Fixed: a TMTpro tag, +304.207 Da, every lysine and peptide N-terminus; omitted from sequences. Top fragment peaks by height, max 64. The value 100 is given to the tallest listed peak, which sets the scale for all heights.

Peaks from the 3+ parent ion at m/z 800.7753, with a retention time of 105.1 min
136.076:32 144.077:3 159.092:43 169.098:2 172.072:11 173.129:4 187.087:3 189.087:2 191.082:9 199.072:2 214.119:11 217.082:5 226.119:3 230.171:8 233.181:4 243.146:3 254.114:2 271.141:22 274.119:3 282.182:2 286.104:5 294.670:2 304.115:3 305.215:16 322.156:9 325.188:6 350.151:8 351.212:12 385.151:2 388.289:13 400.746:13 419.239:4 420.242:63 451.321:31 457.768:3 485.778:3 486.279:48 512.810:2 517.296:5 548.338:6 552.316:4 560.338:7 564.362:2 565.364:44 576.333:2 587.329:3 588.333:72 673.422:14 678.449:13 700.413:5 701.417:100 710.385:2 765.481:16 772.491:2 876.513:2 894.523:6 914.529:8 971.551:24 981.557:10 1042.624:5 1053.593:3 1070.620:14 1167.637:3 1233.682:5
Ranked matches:
1. DPAIVNGVYWSESLNK (99%)
Matched intensity: 80%; Species: Rattus norvegicus; Observed mass: 2399.304 Da; Stretches of unproven order: V5-N6
Annotation: Imm-Y (136.076); internal NG-CO (144.077); Imm-W (159.092); internal PA (169.098); internal NG (172.072); internal SE-CO (189.087); internal SE-H2O (199.072); internal VN (214.119); internal SE (217.082); internal VNG (271.141); internal WS (274.119); internal PAI (282.182); internal SES-H2O (286.104); internal SES (304.115); whole tag (305.215); internal YW-CO (322.156); internal YW (350.151); b1+ (420.242); y1+ (451.321); b2+ (517.296); y2-NH3+ (548.338); internal PAIVNG (552.316); a3+ (560.338); y2+ (565.364); b3+ (588.333); a4+ (673.422); y3+ (678.449); b4+ (701.417); y4+ (765.481); y5-H2O+ (876.513); y5+ (894.523); b6+ (914.529); b7+ (971.551); y6+ (981.557); a8+ (1042.624); b8-NH3+ (1053.593); b8+ (1070.620); y7+ (1167.637); b9+ (1233.682)

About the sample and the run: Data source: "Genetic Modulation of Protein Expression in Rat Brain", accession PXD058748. The biological source of the sample is Rattus norvegicus. The sample: material: whole brain. The enzyme used for digestion was trypsin. Setup: Orbitrap Fusion, HCD.